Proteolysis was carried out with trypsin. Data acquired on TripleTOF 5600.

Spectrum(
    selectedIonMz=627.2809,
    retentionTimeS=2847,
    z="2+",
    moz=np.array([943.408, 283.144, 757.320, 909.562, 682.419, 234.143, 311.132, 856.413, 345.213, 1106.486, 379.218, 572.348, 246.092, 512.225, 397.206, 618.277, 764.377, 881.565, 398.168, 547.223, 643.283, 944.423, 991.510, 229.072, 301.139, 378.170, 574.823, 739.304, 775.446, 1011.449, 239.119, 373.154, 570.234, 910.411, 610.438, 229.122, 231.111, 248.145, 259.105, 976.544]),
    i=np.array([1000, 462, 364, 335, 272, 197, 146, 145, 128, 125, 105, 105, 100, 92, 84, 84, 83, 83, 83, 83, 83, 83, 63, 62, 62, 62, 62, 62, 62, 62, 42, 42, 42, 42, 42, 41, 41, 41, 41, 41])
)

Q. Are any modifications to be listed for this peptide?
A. No modification to report.

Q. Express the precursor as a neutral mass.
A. The value is 1252.547 Da, the product of (m/z − 1.00728) and 2.

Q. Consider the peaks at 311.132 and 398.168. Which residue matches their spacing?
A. It works out to 87.036, which fits serine (S) (residue mass 87.032).

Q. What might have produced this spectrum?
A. FYSVNMDYSK
Confidence: firm, 99%

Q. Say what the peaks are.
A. 234.143 = y2, 246.092 = internal-NM, 283.144 = a2, 311.132 = b2, 397.206 = y3, 398.168 = b3, 512.225 = y4, 618.277 = prec-H2O 2+, 643.283 = y5, 739.304 = y6-H2O, 757.320 = y6, 943.408 = y8, 1106.486 = y9

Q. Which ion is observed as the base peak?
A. The ion y8 accounts for m/z 943.408: the last 8 residues (SVNMDYSK), charge 1+.

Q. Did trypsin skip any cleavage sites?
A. No.

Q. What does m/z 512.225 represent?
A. m/z 512.225 is assigned as y4, that is, the last 4 residues (DYSK), charge 1+.

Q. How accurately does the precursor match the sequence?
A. Referenced to the computed m/z of 627.2790, the error is +3.0 ppm.